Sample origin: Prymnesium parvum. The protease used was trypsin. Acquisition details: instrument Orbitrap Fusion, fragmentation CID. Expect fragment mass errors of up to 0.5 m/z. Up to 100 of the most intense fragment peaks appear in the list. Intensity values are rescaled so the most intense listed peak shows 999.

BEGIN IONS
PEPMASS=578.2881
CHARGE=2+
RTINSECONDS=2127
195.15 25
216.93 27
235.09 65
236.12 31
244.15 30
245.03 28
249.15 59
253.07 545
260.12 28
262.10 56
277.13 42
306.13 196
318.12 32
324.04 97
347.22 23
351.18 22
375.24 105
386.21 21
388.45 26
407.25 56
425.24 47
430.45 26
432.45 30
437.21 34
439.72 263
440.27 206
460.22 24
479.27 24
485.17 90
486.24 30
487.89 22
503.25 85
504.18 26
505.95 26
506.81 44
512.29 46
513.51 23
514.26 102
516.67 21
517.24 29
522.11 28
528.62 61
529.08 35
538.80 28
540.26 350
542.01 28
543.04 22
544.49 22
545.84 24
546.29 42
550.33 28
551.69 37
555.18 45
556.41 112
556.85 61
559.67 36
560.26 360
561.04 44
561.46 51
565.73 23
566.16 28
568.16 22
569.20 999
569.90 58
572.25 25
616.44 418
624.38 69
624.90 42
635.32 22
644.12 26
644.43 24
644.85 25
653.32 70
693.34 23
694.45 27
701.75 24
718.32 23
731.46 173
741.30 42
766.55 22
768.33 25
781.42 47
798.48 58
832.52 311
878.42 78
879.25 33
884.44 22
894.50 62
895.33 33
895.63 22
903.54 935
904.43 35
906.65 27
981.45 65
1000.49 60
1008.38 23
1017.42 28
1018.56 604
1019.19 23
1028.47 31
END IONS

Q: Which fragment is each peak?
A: 235.09 [b2-18], 244.15 [y2-18], 253.07 [b2], 262.10 [y2], 306.13 [b3-18], 324.04 [b3], 375.24 [y3], 407.25 [b4-18], 425.24 [b4], 503.25 [y4], 504.18 [y4 isotope], 540.26 [b5], 569.20 [prec-18^2+], 616.44 [y5], 635.32 [b6-18], 653.32 [b6], 731.46 [y6], 781.42 [b7], 832.52 [y7], 894.50 [b8], 895.33 [b8 isotope], 903.54 [y8], 904.43 [y8 isotope], 981.45 [b9], 1018.56 [y9]

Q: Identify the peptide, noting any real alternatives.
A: HDATDLQLSR, probability 99%

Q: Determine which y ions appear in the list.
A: y2, y3, y4, y5, y6, y7, y8 and y9.

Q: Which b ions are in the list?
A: b2, b3, b4, b5, b6, b7, b8 and b9.